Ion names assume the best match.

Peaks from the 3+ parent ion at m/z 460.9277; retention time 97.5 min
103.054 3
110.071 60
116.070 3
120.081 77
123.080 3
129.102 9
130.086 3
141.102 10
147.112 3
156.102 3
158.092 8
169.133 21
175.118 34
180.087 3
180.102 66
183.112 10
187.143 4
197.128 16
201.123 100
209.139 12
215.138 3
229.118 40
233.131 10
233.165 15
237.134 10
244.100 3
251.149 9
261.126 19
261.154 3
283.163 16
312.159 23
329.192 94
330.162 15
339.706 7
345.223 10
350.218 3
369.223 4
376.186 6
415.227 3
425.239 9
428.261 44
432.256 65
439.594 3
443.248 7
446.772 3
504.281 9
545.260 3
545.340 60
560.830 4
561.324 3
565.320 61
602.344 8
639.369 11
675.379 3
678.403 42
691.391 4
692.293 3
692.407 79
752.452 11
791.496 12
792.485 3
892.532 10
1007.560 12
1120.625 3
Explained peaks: y3 = 329.19; y5 = 565.32; imm(H) = 110.07; y4 = 428.26; y6 = 678.40; y1 = 175.12; b2 = 261.13; b2-64 = 197.13; y5(2+) = 283.16; y9 = 1007.56; b7-64 = 752.45; b6-64 = 639.37; a2 = 233.13; y8 = 892.53; y9(2+) = 504.28; b4-64 = 425.24; y1-17 = 158.09; internal-LDTI = 443.25; y6(2+) = 339.71; y10(2+) = 560.83; internal-LHV = 350.22; y8(2+) = 446.77; precursor-64(3+) = 439.59
Putative peptide: LM[+15.9949]LDTILHVPGR
Confidence in the match: 0.99
Modifications: oxidation on M2 | Error: +1.3 ppm | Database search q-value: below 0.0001 | Precursor neutral mass: 1379.761 Da

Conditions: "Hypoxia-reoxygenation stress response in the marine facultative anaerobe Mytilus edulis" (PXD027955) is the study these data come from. The origin of the sample is Mytilus edulis. Experimental condition: material: digestive gland mitochondria; extract: phosphoprotein enrichment; treatment: hypoxia-reoxygenation (10 min anoxia, 15 min reoxygenation). Proteolytic enzyme: trypsin. Spectra from Q Exactive.